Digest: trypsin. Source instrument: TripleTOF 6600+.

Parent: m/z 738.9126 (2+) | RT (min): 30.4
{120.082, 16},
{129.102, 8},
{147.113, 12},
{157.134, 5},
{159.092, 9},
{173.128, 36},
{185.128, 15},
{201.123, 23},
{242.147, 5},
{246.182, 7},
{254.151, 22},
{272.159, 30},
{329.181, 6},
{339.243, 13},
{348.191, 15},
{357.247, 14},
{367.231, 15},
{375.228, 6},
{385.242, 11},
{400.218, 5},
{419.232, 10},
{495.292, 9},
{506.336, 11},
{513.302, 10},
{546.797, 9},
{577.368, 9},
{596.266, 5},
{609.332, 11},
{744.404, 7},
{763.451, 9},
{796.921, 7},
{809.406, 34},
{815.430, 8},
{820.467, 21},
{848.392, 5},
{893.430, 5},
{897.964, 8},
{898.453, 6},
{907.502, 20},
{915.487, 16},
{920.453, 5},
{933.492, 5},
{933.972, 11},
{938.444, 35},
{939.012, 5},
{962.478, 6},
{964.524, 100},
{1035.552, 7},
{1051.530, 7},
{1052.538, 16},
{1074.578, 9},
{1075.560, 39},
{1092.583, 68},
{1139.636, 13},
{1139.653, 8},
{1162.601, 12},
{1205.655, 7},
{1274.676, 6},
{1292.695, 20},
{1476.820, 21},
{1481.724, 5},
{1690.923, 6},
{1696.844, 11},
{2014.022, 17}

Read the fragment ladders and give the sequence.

The neutral mass of the precursor (m/z 738.9126, 2+) is 1475.811 Da.

y series | from C-terminus | start H2O + H+ (19.018):
y1 147.113: +128.095 = K
y2 246.182: +99.069 = V
y4 506.336: +260.154 = maybe F + L/I; order not shown
y5 577.368: +71.032 = A
y6 763.451: +186.083 = W
y7 820.467: +57.016 = G
y8 907.502: +87.035 = S
y9 964.524: +57.022 = G
y10 1092.583: +128.059 = Q
y11 1205.655: +113.072 = L/I
y12 1292.695: +87.040 = S
Delta (MH+ - last y): 184.12 = maybe A + L/I; order not shown

b ladder, starting at 1.007 for a proton, read from the N-terminus:
b2 185.128: +184.121 = maybe A + L/I; order not shown
b3 272.159: +87.031 = S
b4 385.242: +113.083 = L/I
b5 513.302: +128.060 = Q

From these steps alone: [gap 184.121]SLQGSGWA[gap 260.154]VK. Each L may be isoleucine.

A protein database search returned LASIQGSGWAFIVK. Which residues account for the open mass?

184.121 Da is LA, whose residues add up to 184.121.
260.154 Da is FI, whose residues add up to 260.152.
Whole peptide: calculated 1475.814 Da, measured 1475.811.

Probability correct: 99%
Fragment ions:
147.11 → y1
246.18 → y2
506.34 → y4
577.37 → y5
763.45 → y6
820.47 → y7
907.50 → y8
964.52 → y9
1092.58 → y10
546.80 → y10²⁺
1205.66 → y11
1292.70 → y12
185.13 → b2
272.16 → b3
385.24 → b4
513.30 → b5
129.10 → y1-H2O
1074.58 → y10-H2O
1075.56 → y10-NH3
1274.68 → y12-H2O
254.15 → b3-H2O
367.23 → b4-H2O
495.29 → b5-H2O
157.13 → a2
357.25 → a4
1476.82 → precursor
173.13 → internal SI-CO
201.12 → internal SI
329.18 → internal SIQ
400.22 → internal ASIQ
120.08 → Imm-F
159.09 → Imm-W